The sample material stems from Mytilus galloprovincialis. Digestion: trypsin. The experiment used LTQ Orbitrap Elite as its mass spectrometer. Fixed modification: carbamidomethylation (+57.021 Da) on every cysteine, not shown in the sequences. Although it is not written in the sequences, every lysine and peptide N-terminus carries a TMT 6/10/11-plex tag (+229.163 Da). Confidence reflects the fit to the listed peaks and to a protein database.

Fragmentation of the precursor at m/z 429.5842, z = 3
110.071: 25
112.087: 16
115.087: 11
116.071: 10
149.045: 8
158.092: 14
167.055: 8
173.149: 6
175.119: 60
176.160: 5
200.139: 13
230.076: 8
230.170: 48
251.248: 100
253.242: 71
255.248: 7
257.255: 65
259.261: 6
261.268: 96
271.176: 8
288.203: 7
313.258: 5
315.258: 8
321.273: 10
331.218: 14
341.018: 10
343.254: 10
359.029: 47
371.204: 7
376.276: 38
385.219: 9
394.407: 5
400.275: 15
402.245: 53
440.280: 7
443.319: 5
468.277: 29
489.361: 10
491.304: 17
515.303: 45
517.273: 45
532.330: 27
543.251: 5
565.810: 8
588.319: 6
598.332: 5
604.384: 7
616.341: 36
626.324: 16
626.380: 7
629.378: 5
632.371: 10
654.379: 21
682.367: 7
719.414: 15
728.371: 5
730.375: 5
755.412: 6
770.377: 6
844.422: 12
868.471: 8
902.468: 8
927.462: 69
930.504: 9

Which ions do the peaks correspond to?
{"y1 +R": 175.12, "y2 +I": 288.20, "y3 +N": 402.25, "y4 +D": 517.27, "y5 +V": 616.34, "b1 +L": 343.25, "b2 +G": 400.28, "b3 +D": 515.30, "y1-NH3": 158.09, "y2-NH3": 271.18, "y3-NH3": 385.22, "y5-H2O": 598.33, "y6-NH3": 755.41, "y8-NH3": 927.46, "b4-NH3": 654.38, "b6-NH3": 868.47, "a1": 315.26, "int. DRV": 371.20, "imm R-NH3": 112.09, "intact tag": 230.17}

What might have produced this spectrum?
LGDRVDNIR (near certain)

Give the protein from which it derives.
Tektin (MGAL_10B039022, A0A8B6CY60), residues 63 to 71.

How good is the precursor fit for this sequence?
The m/z calculates to 429.5841, so the error is +0.2 ppm.